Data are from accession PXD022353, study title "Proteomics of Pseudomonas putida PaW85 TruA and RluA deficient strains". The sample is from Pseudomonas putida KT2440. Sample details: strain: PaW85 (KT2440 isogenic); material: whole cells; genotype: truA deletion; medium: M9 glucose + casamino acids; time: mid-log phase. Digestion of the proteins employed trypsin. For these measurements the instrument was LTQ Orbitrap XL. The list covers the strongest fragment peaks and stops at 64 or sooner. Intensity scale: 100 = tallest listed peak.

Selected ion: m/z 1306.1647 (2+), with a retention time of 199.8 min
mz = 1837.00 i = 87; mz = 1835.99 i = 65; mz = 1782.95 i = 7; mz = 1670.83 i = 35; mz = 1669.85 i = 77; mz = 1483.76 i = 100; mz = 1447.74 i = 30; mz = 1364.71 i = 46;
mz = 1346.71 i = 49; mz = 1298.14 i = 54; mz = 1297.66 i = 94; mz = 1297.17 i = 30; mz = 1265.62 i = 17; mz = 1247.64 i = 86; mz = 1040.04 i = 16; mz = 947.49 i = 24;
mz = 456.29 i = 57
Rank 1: ALTEQANTLWHVSNVFTNEPALR
Confidence: fairly high
Mods: none
Formula: C116H179N33O36
Calculated mass: 2610.3190 Da
Precursor mass error: -1.6 ppm
Intensity explained: 67%
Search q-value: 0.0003
Organism: Pseudomonas putida
Ions assigned:
mz = 1837.00 i = 87 annotation = unknown; mz = 1835.99 i = 65 annotation = unknown; mz = 1782.95 i = 7 annotation = y15+; mz = 1670.83 i = 35 annotation = unknown; mz = 1669.85 i = 77 annotation = y14+; mz = 1483.76 i = 100 annotation = y13+; mz = 1447.74 i = 30 annotation = unknown; mz = 1364.71 i = 46 annotation = b12+;
mz = 1346.71 i = 49 annotation = y12+; mz = 1298.14 i = 54 annotation = unknown; mz = 1297.66 i = 94 annotation = precursor-NH3++; mz = 1297.17 i = 30 annotation = precursor-H2O++; mz = 1265.62 i = 17 annotation = b11+; mz = 1247.64 i = 86 annotation = y11+; mz = 1040.04 i = 16 annotation = unknown; mz = 947.49 i = 24 annotation = y8+;
mz = 456.29 i = 57 annotation = y4+